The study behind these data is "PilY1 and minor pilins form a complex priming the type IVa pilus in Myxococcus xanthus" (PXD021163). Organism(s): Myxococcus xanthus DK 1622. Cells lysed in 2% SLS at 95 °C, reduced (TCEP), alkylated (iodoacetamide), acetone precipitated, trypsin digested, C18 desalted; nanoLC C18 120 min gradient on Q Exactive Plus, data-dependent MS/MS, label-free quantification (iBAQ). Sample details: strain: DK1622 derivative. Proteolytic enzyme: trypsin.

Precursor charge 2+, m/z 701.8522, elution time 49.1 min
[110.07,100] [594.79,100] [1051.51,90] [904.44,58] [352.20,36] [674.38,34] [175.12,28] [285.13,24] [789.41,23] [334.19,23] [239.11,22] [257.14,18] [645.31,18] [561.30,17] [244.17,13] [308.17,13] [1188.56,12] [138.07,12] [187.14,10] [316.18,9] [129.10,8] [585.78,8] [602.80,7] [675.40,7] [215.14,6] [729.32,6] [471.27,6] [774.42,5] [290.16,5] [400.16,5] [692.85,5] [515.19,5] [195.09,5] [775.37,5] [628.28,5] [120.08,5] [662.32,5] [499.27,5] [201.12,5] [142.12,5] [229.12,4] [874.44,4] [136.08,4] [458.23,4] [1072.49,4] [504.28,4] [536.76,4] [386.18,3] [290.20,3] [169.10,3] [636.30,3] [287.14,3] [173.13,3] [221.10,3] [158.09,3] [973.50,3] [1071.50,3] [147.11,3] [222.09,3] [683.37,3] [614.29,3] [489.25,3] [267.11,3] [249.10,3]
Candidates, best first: {"LTHFDDLGSLER": "99%"}
Mods: none
Formula: C61H95N17O21
Explained intensity: 82%
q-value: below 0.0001
Protein: Kinase, pfkB family (MXAN_3720, Q1D617)
Position in protein: 297-308
Measured neutral mass: 1401.690 Da
Peak assignments:
[110.07,100](immonium H) [594.79,100](y10^2+) [1051.51,90](y9) [904.44,58](y8) [352.20,36](b3) [674.38,34](y6) [175.12,28](y1) [285.13,24](int. HF) [789.41,23](y7) [334.19,23](b3-H2O) [239.11,22](int. TH) [257.14,18](int. HF-CO) [645.31,18](y11^2+) [561.30,17](y5) [244.17,13](?) [308.17,13](?) [1188.56,12](y10) [138.07,12](?) [187.14,10](a2) [316.18,9](?) [129.10,8](?) [585.78,8](y10-H2O^2+) [602.80,7](?) [675.40,7](?) [215.14,6](b2) [729.32,6](b6) [471.27,6](a4) [774.42,5](?) [290.16,5](?) [400.16,5](int. HFD) [692.85,5](precursor-H2O^2+) [515.19,5](int. HFDD) [195.09,5](?) [775.37,5](?) [628.28,5](?) [120.08,5](immonium F) [662.32,5](?) [499.27,5](b4) [201.12,5](int. SL) [142.12,5](?) [229.12,4](int. DL) [874.44,4](?) [136.08,4](?) [458.23,4](?) [1072.49,4](?) [504.28,4](y4) [536.76,4](?) [386.18,3](int. THF) [290.20,3](?) [169.10,3](?) [636.30,3](y11-H2O^2+) [287.14,3](y2-NH3) [173.13,3](int. SL-CO) [221.10,3](int. TH-H2O) [158.09,3](y1-NH3) [973.50,3](?) [1071.50,3](?) [147.11,3](?) [222.09,3](?) [683.37,3](?) [614.29,3](b5) [489.25,3](?) [267.11,3](?) [249.10,3](?)